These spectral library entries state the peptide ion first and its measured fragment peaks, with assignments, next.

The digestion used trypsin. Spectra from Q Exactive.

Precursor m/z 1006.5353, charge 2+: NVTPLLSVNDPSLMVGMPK
(147.11 124)[y1]  (175.12 128)
(183.15 400)  (186.12 370)[a2]
(187.14 122)  (197.09 103)[b2-NH3]
(199.11 95)  (201.12 122)
(211.14 613)  (214.12 541)[b2]
(215.14 116)  (226.15 120)[y2-H2O]
(244.09 450)  (244.17 626)[y2]
(256.13 100)  (282.18 102)
(312.19 239)[TPL internal]  (315.13 728)
(315.17 474)[b3]  (324.23 340)[PLL internal]
(379.23 115)  (383.23 95)
(393.25 205)  (411.26 142)[VTPL internal]
(425.27 91)[TPLL internal]  (428.21 172)
(432.23 204)[y4]  (492.32 120)
(525.30 123)[b5]  (527.28 112)
(531.30 243)[y5]  (618.30 342)
(638.39 106)[b6]  (652.34 94)
(674.35 89)  (678.33 151)
(716.35 116)  (739.40 232)
(817.45 98)  (849.45 157)[y16²⁺]
(852.41 476)  (895.51 604)
(959.50 999)[y9]  (981.46 125)
(988.49 117)  (1010.53 122)
(1074.53 171)[y10]  (1124.57 195)
(1167.55 136)  (1168.54 117)
(1188.58 428)[y11]  (1223.65 114)
(1224.56 448)  (1287.64 193)[y12]
(1310.68 343)  (1337.65 235)
(1374.67 611)[y13]  (1423.74 101)
(1484.71 285)  (1487.77 241)[y14]
(1583.80 173)  (1584.77 250)
(1633.90 212)  (1697.89 312)[y16]
How sure: 99%